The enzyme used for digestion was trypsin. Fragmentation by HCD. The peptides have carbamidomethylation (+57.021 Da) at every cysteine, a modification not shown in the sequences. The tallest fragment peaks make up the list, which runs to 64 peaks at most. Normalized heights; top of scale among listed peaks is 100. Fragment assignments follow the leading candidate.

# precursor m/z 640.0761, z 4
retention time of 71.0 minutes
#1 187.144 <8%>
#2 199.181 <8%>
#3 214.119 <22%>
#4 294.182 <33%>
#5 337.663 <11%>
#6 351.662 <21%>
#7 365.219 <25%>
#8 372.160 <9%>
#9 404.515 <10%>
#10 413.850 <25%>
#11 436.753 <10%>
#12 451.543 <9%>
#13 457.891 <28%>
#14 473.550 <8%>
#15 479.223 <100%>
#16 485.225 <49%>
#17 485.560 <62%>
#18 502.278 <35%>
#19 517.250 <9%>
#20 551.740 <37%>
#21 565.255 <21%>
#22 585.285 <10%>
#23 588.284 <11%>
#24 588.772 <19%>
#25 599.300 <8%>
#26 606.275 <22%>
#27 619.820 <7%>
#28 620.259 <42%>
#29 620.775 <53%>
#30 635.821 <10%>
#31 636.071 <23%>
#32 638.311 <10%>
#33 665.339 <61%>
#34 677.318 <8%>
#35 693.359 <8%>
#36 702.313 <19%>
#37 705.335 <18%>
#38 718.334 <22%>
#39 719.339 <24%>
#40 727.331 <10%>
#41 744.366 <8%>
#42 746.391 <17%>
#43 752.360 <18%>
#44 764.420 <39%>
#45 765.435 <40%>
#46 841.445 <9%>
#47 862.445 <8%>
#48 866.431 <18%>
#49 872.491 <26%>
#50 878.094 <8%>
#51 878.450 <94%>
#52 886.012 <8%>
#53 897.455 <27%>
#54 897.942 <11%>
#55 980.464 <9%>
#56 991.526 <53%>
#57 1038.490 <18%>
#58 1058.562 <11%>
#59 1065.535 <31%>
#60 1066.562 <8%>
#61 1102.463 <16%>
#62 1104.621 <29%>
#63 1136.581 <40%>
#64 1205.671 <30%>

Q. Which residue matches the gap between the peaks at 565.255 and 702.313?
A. The residue mass of histidine (H) is 137.059, which matches the gap of 137.058.

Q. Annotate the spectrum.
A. [(294.182, "y2"), (365.219, "y3"), (502.278, "y4"), (665.339, "y5"), (764.420, "y6"), (878.450, "y7"), (991.526, "y8"), (1104.621, "y9"), (1205.671, "y10"), (565.255, "b4"), (702.313, "b5"), (351.662, "b5^2"), (1102.463, "b9"), (551.740, "b9^2"), (413.850, "b10^3"), (451.543, "b11^3"), (727.331, "b12^2"), (485.225, "b12^3"), (638.311, "b5-CH4SO"), (866.431, "b7-CH4SO"), (718.334, "b12-H2O^2"), (635.821, "precursor-NH3^4"), (214.119, "internal-NV"), (485.560, "b12^3 isotope"), (636.071, "precursor-NH3^4 isotope")]

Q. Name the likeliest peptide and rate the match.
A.
#1 (carb)-M(ox)RFAHIDGDHLTLLNVYHAFK (0.99)

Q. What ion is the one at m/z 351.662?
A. The identity of the m/z 351.662 peak is b5^2: the first 5 residues (MRFAH), charge 2+.

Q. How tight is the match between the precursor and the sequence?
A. The calculated m/z is 640.0747, so the error is +2.2 ppm.